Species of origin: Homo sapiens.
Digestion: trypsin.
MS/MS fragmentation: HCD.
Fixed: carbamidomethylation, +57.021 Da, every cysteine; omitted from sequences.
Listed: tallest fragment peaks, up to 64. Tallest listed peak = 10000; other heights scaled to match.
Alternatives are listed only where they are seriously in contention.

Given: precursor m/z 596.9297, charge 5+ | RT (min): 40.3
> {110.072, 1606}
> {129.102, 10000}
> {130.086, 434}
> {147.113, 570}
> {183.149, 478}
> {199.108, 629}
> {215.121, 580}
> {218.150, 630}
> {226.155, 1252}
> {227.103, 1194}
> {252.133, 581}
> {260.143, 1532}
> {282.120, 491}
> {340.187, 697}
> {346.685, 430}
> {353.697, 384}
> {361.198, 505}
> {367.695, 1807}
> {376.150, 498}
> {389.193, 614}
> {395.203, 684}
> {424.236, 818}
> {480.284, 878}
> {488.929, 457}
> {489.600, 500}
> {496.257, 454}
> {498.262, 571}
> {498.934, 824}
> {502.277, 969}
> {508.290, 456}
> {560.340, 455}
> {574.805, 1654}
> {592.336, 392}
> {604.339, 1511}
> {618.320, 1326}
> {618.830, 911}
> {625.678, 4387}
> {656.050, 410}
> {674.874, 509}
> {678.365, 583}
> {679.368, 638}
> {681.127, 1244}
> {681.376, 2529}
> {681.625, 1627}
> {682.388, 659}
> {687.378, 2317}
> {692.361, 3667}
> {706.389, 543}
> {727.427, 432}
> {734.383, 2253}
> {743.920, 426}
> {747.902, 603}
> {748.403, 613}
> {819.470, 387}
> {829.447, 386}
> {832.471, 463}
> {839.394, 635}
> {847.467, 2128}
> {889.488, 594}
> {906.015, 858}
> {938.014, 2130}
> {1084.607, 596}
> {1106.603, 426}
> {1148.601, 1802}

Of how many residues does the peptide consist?
Its length is 27 residues.

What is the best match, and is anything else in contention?
1) MKPELLSGHIPPGHIPKPIVM[Oxidation]PDYVAK: 0.99

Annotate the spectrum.
immonium H = 110.072; y1-H2O = 129.102; y1-NH3 = 130.086; y1 = 147.113; y2 = 218.150; PPG internal = 252.133; b2 = 260.143; SGH internal = 282.120; PEL internal = 340.187; y6++ = 346.685; PDY internal = 376.150; PPGH internal = 389.193; LSGH internal = 395.203; y4 = 480.284; b14+++ = 498.934; PPGHI internal = 502.277; y10++ = 574.805; y17+++ = 625.678; b13++ = 679.368; y12++ = 687.378; y6 = 692.361; y13++ = 743.920; b14++ = 747.902; b14++ isotope = 748.403; y23+++ = 832.471; y7 = 839.394; y16++ = 889.488; y17-CH4SO++ = 906.015; y17++ = 938.014; y10-CH4SO = 1084.607; b10 = 1106.603; y10 = 1148.601